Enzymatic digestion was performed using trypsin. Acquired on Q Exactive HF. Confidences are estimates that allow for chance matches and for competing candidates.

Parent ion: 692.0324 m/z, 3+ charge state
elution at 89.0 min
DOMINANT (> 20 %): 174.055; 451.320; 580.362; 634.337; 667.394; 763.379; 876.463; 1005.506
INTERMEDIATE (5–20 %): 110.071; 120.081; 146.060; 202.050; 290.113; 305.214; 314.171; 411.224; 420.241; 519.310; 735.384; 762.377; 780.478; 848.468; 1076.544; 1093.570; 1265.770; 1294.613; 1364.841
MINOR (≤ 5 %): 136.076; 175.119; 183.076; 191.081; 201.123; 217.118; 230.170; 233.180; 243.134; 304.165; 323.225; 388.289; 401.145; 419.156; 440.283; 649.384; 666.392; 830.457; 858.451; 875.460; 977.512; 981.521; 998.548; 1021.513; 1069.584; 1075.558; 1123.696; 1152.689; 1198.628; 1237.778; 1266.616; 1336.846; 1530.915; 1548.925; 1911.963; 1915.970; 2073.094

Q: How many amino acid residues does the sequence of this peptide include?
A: Peptide length = 12 residues.

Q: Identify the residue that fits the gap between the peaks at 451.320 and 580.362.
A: The separation is 129.042, consistent with glutamate (E) at residue mass 129.043.

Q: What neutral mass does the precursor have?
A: 2073.075 Da, calculated as (m/z − 1.00728) × 3.

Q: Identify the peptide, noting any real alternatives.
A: [TMTpro]-DVDEIEAW[Dioxidation]ISEK[TMTpro]
Conf.: 0.90

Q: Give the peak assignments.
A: y1 (451.32) | y2 (580.36) | y3 (667.39) | y4 (780.48) | y5 (998.55) | y6 (1069.58) | y7 (1198.63) | b1 (420.24) | b2 (519.31) | b3 (634.34) | b4 (763.38) | b5 (876.46) | b6 (1005.51) | b7 (1076.54) | b8 (1294.61) | y3-H2O (649.38) | y5-NH3 (981.52) | b5-H2O (858.45) | a4 (735.38) | a5 (848.47) | a6 (977.51) | a8 (1266.62) | internal IS (201.12) | internal EI (243.13) | internal AW[Dioxidation] (290.11) | internal IEA (314.17) | internal EAW[Dioxidation]-H2O (401.15) | internal EAW[Dioxidation] (419.16) | cleaved tag (305.21)